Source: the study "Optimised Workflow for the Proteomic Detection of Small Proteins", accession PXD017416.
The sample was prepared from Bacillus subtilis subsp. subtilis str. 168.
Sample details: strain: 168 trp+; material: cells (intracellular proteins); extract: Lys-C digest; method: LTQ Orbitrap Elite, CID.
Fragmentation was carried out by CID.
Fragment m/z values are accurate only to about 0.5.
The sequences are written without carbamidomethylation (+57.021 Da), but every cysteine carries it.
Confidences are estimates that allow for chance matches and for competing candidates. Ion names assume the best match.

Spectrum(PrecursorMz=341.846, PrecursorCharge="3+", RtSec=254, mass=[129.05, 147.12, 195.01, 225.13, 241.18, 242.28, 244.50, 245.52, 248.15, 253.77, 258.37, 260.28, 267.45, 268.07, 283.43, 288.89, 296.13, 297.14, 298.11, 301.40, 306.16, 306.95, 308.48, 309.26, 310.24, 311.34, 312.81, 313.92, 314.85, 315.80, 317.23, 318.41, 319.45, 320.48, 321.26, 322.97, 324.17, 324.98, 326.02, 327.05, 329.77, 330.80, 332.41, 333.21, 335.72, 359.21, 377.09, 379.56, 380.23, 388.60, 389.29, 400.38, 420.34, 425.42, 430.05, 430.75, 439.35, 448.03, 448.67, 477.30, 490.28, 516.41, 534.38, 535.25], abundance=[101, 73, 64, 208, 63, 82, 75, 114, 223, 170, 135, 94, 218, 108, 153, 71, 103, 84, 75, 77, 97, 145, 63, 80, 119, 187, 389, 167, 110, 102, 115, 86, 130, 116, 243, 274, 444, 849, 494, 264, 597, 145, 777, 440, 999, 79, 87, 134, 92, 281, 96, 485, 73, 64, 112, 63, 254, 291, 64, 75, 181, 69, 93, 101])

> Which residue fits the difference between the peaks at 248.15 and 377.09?
The match is glutamate (E): gap 128.94, residue mass 129.04.

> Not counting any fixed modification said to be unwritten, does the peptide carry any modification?
Nope.

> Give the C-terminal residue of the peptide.
K = lysine.

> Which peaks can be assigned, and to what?
y7²⁺ at 400.38; b6²⁺ at 324.17; b8²⁺ at 439.35; y2 at 248.15; b2 at 225.13; y4 at 490.28; b5 at 534.38; y3 at 377.09; y3-H2O at 359.21; y1 at 147.12

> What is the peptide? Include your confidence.
SHTAHLETK (confident)